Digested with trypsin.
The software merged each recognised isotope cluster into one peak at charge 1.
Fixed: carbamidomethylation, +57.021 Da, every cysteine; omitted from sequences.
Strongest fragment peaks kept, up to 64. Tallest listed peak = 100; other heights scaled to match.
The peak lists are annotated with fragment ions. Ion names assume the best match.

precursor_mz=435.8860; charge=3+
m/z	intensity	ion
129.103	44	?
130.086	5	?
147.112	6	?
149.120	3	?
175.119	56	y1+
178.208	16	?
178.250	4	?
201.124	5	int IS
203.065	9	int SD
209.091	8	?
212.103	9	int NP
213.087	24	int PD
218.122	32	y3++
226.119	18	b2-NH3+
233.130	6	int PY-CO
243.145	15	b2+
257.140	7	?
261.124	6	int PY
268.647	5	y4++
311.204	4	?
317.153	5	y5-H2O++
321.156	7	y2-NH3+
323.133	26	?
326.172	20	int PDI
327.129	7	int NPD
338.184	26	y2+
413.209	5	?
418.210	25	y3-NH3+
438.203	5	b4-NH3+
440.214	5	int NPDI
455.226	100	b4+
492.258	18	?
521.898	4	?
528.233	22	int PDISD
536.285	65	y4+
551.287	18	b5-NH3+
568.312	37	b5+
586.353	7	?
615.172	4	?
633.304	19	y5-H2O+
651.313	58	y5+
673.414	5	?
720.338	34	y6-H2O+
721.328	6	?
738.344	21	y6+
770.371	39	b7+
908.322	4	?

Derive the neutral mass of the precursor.
First m/z − 1.00728, then × 3: 1304.636 Da.

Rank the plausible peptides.
KNPDISDTPYR
Match confidence: 99%
Runners-up: none